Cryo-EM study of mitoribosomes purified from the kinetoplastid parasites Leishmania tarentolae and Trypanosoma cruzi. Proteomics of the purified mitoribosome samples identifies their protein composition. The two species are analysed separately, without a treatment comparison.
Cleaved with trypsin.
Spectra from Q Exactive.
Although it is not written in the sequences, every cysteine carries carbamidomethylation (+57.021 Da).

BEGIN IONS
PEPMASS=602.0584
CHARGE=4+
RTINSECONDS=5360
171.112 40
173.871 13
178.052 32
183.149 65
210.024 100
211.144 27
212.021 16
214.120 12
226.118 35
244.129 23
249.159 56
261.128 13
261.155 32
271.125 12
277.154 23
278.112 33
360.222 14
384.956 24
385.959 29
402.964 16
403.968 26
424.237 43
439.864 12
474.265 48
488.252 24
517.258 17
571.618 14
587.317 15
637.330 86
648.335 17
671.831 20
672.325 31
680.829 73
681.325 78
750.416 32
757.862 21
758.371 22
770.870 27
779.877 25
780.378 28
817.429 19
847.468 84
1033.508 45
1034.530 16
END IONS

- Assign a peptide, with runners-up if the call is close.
  YLDKQFTHPTEPTPIYNVNK - high

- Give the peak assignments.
  637.330 = y_5, 847.468 = y_7, 681.325 = b_11^2 isotope, 680.829 = b_11^2, 183.149 = internal-PI-CO, 249.159 = a_2, 474.265 = y_4, 1033.508 = b_8, 424.237 = y_7^2, 278.112 = internal-YN, 261.155 = y_2, 750.416 = y_6, 780.378 = b_13^2 isotope, 770.870 = b_13-H2O^2, 211.144 = internal-PI, 779.877 = b_13^2, 488.252 = internal-PIYN, 244.129 = y_2-NH3, 277.154 = b_2, 671.831 = b_11-H2O^2, 648.335 = b_5, 517.258 = b_8^2, 587.317 = internal-PIYNV, 360.222 = y_3, 214.120 = internal-NV

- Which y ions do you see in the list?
  y2, y3, y4, y5, y6 and y7.

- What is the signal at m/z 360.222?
  The annotation at m/z 360.222 is y_3, which stands for the last 3 residues (VNK), charge 1+.